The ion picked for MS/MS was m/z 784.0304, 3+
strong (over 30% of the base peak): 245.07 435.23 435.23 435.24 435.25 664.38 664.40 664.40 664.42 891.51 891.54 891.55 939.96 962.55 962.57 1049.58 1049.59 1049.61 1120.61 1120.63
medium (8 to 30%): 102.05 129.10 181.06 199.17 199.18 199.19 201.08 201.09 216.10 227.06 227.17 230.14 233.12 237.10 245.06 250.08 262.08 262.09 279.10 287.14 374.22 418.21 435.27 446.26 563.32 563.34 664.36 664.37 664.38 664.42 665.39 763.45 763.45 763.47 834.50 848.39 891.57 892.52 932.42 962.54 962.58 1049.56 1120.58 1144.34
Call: LLM(ox)NS(ph)MEDEAASAGAVTKPYR (medium) or LLMNS(ph)M(ox)EDEAASAGAVTKPYR (very low)
Same sequence; the site is what is uncertain.
From protein: ATP phosphoribosyltransferase (CHLRE_09g410650v5, A0A2K3DFM2)
Peak assignments (best match): 435.23 y3, 563.32 y4, 664.38 y5, 763.45 y6, 891.51 y8, 962.54 y9, 1049.58 y10, 1120.61 y11, 848.39 y16++, 227.17 b2, 374.22 b3, 418.21 y3-NH3, 199.18 a2, 102.05 imm E

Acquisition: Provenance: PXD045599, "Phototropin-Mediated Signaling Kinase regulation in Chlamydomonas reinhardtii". The sample comes from Chlamydomonas reinhardtii. The proteins underwent trypsin digestion. The instrument was TripleTOF 5600.